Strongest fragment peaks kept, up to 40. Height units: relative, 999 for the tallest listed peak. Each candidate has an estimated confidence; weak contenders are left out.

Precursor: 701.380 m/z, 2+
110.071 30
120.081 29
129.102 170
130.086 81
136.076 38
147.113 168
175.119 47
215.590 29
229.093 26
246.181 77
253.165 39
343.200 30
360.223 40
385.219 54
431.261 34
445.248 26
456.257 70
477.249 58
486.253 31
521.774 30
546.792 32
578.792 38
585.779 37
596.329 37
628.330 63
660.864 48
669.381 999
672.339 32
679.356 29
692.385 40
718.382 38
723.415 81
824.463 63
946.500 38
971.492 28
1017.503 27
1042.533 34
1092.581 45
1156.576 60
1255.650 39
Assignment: LRDAPGLTM[Oxidation]ANVK [0.99]
Modified residues: oxidation on M9
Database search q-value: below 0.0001
Species: Ectocarpus siliculosus
Neutral mass: 1400.745 Da
What each peak is: y1 (147.113); y2 (246.181); y3 (360.223); y4 (431.261); y9 (946.500); b3 (385.219); b4 (456.257); b7 (723.415); b8 (824.463); b9 (971.492); b9(2+) (486.253); b10 (1042.533); b10(2+) (521.774); b11 (1156.576); b11(2+) (578.792); b12 (1255.650); b12(2+) (628.330); y1-H2O (129.102); y1-NH3 (130.086); y3-NH3 (343.200); b2-NH3 (253.165); b9-H2O(2+) (477.249); b11-CH4SO (1092.581); precursor-CH4SO(2+) (669.381)

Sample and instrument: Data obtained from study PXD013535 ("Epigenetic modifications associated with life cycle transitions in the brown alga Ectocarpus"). Sample from Ectocarpus siliculosus. Sample conditions: strain: Ec32; material: histones from isolated nuclei; extract: acid-extracted histones, SDS-PAGE gel band, protease digest. The protein sample was treated with trypsin for digestion. The mass spectrometer used was Q Exactive HF-X, with HCD as the fragmentation method.